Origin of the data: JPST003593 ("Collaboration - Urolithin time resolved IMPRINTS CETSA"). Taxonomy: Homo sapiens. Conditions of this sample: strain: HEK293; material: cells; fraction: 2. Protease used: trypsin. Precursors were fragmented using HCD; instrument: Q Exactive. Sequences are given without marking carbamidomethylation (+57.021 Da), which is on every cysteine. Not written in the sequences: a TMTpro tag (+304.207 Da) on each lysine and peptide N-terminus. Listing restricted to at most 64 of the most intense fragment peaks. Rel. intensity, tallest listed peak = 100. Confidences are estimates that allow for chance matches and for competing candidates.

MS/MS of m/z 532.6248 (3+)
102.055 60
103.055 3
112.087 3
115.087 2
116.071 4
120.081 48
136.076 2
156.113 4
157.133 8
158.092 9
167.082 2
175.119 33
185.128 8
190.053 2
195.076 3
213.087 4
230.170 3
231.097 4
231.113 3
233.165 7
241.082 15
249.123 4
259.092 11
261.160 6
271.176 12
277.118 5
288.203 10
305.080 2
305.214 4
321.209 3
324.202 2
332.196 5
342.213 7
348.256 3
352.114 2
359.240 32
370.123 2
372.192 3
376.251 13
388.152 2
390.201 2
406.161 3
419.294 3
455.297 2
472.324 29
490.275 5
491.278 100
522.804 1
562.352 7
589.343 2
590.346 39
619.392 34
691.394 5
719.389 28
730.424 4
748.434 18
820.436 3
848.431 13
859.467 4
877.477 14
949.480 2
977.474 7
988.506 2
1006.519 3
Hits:
  ADVEEEFLALR: secure, 99%
Modified residues: only the fixed ones
Elemental formula: C65[13C]7H115N15[15N]2O23
Monoisotopic mass: 1594.8527 Da
Protein match: Proliferation marker protein Ki-67 (MKI67, P46013)
Taxon: Homo sapiens
Neutral mass: 1594.853 Da
Peak labels: [(491.28, "b2"), (102.06, "E immonium"), (120.08, "F immonium"), (590.35, "b3"), (619.39, "y5"), (175.12, "y1"), (359.24, "y3"), (472.32, "y4"), (719.39, "b4"), (748.43, "y6"), (241.08, "int EE-18"), (877.48, "y7"), (848.43, "b5"), (376.25, "b1"), (271.18, "y2-17"), (259.09, "int EE"), (288.20, "y2"), (158.09, "y1-17"), (185.13, "int LA"), (157.13, "int LA-28"), (233.17, "int FL-28"), (562.35, "a3"), (342.21, "y3-17"), (977.47, "b6"), (261.16, "int FL"), (277.12, "int EF"), (691.39, "a4"), (332.20, "int FLA"), (730.42, "y6-18"), (249.12, "int EF-28"), (231.10, "int EE-28"), (305.21, "whole tag"), (859.47, "y7-18"), (112.09, "R-17 immonium"), (406.16, "int EEF"), (348.26, "a1"), (372.19, "int EFL-18"), (820.44, "a5"), (1006.52, "y8"), (455.30, "y4-17"), (988.51, "y8-18"), (388.15, "int EEF-18"), (390.20, "int EFL"), (949.48, "a6")]